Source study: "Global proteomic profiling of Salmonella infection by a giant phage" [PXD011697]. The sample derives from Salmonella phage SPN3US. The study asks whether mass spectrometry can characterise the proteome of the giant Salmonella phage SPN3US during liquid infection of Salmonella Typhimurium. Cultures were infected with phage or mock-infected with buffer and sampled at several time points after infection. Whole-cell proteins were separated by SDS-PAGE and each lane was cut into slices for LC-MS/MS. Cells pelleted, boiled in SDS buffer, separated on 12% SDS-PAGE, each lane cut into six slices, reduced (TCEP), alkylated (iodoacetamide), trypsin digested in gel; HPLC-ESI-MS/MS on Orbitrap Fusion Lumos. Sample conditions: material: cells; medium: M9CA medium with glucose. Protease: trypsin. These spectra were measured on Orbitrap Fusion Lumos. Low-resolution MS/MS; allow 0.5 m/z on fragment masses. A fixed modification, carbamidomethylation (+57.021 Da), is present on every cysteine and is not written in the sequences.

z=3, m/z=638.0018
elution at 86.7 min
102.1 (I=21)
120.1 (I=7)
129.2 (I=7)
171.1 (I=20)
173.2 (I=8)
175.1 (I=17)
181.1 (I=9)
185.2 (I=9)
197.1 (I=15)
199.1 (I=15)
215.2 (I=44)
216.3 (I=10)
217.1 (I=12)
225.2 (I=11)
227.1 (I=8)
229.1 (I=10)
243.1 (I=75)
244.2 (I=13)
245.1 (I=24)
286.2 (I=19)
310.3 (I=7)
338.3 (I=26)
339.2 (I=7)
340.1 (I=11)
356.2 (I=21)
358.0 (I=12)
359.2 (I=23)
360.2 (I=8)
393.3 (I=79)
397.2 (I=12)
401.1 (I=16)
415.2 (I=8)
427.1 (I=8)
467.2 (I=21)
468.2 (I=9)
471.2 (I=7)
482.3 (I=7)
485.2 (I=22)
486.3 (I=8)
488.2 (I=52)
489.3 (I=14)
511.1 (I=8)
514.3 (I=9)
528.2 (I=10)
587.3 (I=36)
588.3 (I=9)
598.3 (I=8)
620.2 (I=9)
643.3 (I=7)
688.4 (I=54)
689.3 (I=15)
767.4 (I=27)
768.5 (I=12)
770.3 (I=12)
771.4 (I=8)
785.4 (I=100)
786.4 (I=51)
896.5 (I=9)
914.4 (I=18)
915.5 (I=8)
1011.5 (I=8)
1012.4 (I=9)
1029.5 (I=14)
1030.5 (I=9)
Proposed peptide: ELLEIDGLDEPTVEALR (0.99)
Modified residues: none
Precursor mass error: -0.1 ppm
Matched intensity: 69%
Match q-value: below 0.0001
Measured neutral mass: 1910.984 Da
Residues whose order the peaks leave open: E1-L2, D6-G7, A15-L16
Ion assignments:
102.1 (I=21) [unassigned]
120.1 (I=7) [unassigned]
129.2 (I=7) [unassigned]
171.1 (I=20) [unassigned]
173.2 (I=8) [unassigned]
175.1 (I=17) [y1]
181.1 (I=9) [unassigned]
185.2 (I=9) [unassigned]
197.1 (I=15) [unassigned]
199.1 (I=15) [unassigned]
215.2 (I=44) [a2]
216.3 (I=10) [unassigned]
217.1 (I=12) [unassigned]
225.2 (I=11) [b2-H2O]
227.1 (I=8) [unassigned]
229.1 (I=10) [unassigned]
243.1 (I=75) [b2]
244.2 (I=13) [unassigned]
245.1 (I=24) [unassigned]
286.2 (I=19) [unassigned]
310.3 (I=7) [unassigned]
338.3 (I=26) [b3-H2O]
339.2 (I=7) [unassigned]
340.1 (I=11) [unassigned]
356.2 (I=21) [b3]
358.0 (I=12) [unassigned]
359.2 (I=23) [y3]
360.2 (I=8) [y3 13C]
393.3 (I=79) [y7²⁺]
397.2 (I=12) [unassigned]
401.1 (I=16) [unassigned]
415.2 (I=8) [unassigned]
427.1 (I=8) [unassigned]
467.2 (I=21) [b4-H2O]
468.2 (I=9) [unassigned]
471.2 (I=7) [y4-NH3]
482.3 (I=7) [unassigned]
485.2 (I=22) [b4]
486.3 (I=8) [b4 13C]
488.2 (I=52) [y4]
489.3 (I=14) [y4 13C]
511.1 (I=8) [unassigned]
514.3 (I=9) [unassigned]
528.2 (I=10) [unassigned]
587.3 (I=36) [y5]
588.3 (I=9) [y5 13C]
598.3 (I=8) [b5]
620.2 (I=9) [unassigned]
643.3 (I=7) [unassigned]
688.4 (I=54) [y6]
689.3 (I=15) [y6 13C]
767.4 (I=27) [y7-H2O]
768.5 (I=12) [y7-H2O 13C]
770.3 (I=12) [b7]
771.4 (I=8) [unassigned]
785.4 (I=100) [y7]
786.4 (I=51) [y7 13C]
896.5 (I=9) [y8-H2O]
914.4 (I=18) [y8]
915.5 (I=8) [y8 13C]
1011.5 (I=8) [unassigned]
1012.4 (I=9) [y9-NH3]
1029.5 (I=14) [y9]
1030.5 (I=9) [y9 13C]